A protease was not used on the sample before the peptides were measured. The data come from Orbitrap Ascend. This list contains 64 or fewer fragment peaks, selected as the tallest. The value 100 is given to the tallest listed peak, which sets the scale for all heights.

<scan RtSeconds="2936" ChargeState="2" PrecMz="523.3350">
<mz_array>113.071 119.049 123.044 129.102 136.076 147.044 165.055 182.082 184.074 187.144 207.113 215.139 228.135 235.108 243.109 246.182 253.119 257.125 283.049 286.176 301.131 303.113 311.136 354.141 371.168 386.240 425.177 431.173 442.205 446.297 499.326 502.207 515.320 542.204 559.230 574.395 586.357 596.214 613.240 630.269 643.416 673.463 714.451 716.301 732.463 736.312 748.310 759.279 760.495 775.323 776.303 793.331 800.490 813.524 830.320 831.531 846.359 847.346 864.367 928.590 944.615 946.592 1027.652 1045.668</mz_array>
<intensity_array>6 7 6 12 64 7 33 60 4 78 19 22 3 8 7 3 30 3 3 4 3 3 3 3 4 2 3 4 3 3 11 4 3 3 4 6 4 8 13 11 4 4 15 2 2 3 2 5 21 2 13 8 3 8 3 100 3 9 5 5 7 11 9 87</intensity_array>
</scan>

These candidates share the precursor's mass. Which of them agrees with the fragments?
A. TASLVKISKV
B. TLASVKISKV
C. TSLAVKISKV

Best fit: B

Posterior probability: 99%
Fragment ions: 187.144: a2, 215.139: b2, 246.182: y2, 286.176: b3, 386.240: internal-ASVK, 446.297: y4, 574.395: y5, 673.463: y6, 760.495: y7, 800.490: b8, 813.524: y8-18, 831.531: y8, 928.590: b9, 944.615: y9, 1045.668: parent
Looks chimeric with: GMNQQAYAY [z=2] - 182.082: y1, 253.119: y2, 303.113: b3, 431.173: b4, 559.230: b5, 630.269: b6, 793.331: b7, 864.367: b8